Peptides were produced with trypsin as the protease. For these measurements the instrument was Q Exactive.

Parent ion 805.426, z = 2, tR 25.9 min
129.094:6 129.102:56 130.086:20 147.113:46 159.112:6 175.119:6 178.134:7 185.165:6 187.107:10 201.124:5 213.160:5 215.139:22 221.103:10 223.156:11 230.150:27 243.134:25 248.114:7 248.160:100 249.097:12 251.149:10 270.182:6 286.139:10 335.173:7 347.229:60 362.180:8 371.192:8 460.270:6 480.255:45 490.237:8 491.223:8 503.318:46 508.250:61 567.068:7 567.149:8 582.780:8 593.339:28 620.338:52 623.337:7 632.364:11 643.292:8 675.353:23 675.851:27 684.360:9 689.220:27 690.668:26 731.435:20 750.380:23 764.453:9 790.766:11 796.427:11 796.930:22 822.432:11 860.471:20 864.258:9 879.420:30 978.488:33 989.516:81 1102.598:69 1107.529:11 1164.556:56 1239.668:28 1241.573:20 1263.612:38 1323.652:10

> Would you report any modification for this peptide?
No, there is none to report.

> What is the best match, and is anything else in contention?
LEQHIEEVEGVVTK - 99%

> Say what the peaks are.
m/z 248.16: y2
m/z 989.52: y9
m/z 1102.60: y10
m/z 508.25: b4
m/z 347.23: y3
m/z 129.10: y1-H2O
m/z 1164.56: b10
m/z 620.34: y11^2+
m/z 147.11: y1
m/z 503.32: y5
m/z 480.26: a4
m/z 1263.61: b11
m/z 978.49: b8
m/z 879.42: b7
m/z 1239.67: y11
m/z 675.85: y12-NH3^2+
m/z 230.15: y2-H2O
m/z 243.13: b2
m/z 750.38: b6
m/z 675.35: y12-H2O^2+
m/z 215.14: a2
m/z 130.09: y1-NH3
m/z 860.47: y8
m/z 731.44: y7
m/z 223.16: HI-CO internal
m/z 632.36: y6
m/z 1107.53: b9
m/z 251.15: HI internal
m/z 286.14: VEG internal
m/z 684.36: y12^2+
m/z 582.78: b10^2+
m/z 371.19: b3
m/z 491.22: b4-NH3
m/z 490.24: b4-H2O
m/z 201.12: VT internal